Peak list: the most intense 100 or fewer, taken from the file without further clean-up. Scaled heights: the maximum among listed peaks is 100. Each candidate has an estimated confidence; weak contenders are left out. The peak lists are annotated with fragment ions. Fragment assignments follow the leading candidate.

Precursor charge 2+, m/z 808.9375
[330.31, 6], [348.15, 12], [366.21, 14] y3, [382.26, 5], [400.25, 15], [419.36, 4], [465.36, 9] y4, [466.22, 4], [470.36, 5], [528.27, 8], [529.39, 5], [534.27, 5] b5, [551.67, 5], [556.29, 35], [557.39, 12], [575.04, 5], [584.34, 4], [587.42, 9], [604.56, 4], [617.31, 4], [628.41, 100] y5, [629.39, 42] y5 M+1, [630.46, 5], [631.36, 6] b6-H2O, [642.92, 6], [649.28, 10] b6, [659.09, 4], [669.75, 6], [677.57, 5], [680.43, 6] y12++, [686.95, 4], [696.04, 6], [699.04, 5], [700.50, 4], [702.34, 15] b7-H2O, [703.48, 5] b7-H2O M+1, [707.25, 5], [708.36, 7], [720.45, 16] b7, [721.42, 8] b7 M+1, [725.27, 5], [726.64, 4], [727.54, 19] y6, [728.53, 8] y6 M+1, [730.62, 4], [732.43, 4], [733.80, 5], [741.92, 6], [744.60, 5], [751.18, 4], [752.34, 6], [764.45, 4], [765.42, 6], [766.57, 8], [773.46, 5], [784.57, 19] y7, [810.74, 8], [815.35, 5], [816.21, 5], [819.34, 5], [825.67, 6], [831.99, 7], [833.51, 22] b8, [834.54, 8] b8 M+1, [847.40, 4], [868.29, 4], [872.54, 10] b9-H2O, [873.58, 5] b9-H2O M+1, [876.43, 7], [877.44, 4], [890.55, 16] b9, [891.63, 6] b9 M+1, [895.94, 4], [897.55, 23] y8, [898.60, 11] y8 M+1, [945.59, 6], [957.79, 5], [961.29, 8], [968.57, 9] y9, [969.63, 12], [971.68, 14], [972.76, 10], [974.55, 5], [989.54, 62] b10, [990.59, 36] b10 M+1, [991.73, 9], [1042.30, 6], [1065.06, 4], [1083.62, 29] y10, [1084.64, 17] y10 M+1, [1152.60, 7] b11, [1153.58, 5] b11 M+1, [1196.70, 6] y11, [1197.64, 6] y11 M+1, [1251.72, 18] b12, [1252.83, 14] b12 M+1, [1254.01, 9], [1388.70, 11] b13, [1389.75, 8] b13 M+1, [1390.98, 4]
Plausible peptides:
- SGIYLDALGVYVHPL (prob. 99%)
Molecular formula: C77H117N17O21
Theoretical neutral mass: 1615.8610 Da
Matched intensity: 60%
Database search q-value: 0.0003
Precursor neutral mass: 1615.860 Da

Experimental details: Species in the dataset: Triticum aestivum and [Pennisetum] glaucum subsp. monodii. Sample details: extract: total protein, SDS-PAGE pre-fractionated, in-gel tryptic digest. The enzyme used for digestion was trypsin. For these measurements the instrument was LTQ Orbitrap Elite and fragmentation was done by CID. MS2 resolution: low (0.5 m/z tolerance).